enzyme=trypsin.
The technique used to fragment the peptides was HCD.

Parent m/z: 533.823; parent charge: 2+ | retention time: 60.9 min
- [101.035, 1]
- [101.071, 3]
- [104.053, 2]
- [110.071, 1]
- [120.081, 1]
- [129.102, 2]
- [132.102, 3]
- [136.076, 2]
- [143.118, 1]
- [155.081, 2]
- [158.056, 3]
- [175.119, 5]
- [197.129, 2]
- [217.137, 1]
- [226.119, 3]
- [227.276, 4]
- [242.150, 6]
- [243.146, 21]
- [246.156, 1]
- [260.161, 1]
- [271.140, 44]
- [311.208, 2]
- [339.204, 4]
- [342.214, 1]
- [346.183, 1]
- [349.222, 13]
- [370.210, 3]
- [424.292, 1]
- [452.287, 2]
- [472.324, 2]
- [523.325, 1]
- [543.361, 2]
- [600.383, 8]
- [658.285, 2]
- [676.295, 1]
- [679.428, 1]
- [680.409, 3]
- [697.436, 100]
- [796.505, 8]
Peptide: (+43.01)-GGLVPGALLAR
How sure: 85%
Alternatives: anything else, 15%
Formula: C47H83N15O13
Theoretical neutral mass: 1065.6295 Da
Bond coverage: 9 of 10
Measured neutral mass: 1065.631 Da
Order taken from the database: none
What each peak is: [(101.035, "b1"), (155.081, "int. PG"), (158.056, "b2"), (175.119, "y1"), (197.129, "int. VP"), (226.119, "int. PGA"), (242.150, "int. GAL"), (243.146, "a3"), (246.156, "y2"), (271.140, "b3"), (339.204, "int. PGAL"), (342.214, "y3-NH3"), (349.222, "y7++"), (370.210, "b4"), (452.287, "int. PGALL"), (472.324, "y4"), (523.325, "int. PGALLA"), (543.361, "y5"), (600.383, "y6"), (680.409, "y7-NH3"), (697.436, "y7"), (796.505, "y8")]